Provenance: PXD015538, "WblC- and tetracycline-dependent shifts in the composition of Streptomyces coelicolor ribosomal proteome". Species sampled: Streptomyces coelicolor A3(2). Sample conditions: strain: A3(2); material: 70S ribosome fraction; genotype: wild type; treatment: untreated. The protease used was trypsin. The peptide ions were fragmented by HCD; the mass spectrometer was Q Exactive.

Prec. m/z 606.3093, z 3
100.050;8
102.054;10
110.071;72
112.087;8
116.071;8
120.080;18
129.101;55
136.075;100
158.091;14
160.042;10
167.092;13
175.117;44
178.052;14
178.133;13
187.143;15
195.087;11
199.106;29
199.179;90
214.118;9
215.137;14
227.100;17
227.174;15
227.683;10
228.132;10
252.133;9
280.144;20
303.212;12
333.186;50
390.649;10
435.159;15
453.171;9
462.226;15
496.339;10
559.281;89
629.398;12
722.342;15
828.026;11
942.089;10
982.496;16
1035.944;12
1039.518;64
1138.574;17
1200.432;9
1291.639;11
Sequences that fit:
#1 ILEEGHVFGIYPEGTR	99%
PTMs: none
Theoretical neutral mass: 1815.9155 Da
Error: -5.2 ppm
Bonds covered: 9 of 15
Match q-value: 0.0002
Observed mass: 1815.906 Da
Residues whose order the peaks leave open: E3-H6, F8-G9, G14-T15
Assigned peaks:
100.050;8 = none
102.054;10 = imm. E
110.071;72 = imm. H
112.087;8 = imm. R-NH3
116.071;8 = none
120.080;18 = imm. F
129.101;55 = none
136.075;100 = imm. Y
158.091;14 = y1-NH3
160.042;10 = none
167.092;13 = GH-CO internal
175.117;44 = y1
178.052;14 = none
178.133;13 = none
187.143;15 = none
195.087;11 = GH internal
199.106;29 = PE-CO internal
199.179;90 = a2
214.118;9 = none
215.137;14 = none
227.100;17 = PE internal
227.174;15 = b2
227.683;10 = none
228.132;10 = none
252.133;9 = none
280.144;20 = y5²⁺
303.212;12 = none
333.186;50 = y3
390.649;10 = none
435.159;15 = none
453.171;9 = EEGH internal
462.226;15 = y4
496.339;10 = none
559.281;89 = y5
629.398;12 = none
722.342;15 = y6
828.026;11 = none
942.089;10 = none
982.496;16 = b9
1035.944;12 = none
1039.518;64 = y9
1138.574;17 = y10
1200.432;9 = none
1291.639;11 = none